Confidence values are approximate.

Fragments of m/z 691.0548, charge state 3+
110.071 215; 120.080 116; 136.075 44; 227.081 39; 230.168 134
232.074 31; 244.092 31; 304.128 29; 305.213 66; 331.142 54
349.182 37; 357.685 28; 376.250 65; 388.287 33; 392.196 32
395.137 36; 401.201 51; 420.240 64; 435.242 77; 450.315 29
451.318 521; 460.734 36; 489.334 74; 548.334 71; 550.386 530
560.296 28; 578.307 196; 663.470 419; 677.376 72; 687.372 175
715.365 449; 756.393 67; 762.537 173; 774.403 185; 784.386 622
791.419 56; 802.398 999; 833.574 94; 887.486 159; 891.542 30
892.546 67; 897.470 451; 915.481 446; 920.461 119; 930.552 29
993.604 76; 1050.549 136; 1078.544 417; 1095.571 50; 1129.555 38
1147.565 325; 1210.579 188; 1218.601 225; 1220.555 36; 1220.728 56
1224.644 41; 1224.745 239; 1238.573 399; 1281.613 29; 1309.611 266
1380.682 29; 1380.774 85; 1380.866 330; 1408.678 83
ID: unknown
Observed mass: 2070.143 Da

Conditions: The enzyme used for digestion was trypsin. Which instrument? Orbitrap Exploris 480. These are deconvoluted peaks, so an ion of higher charge, the precursor included, can appear at its 1+ m/z.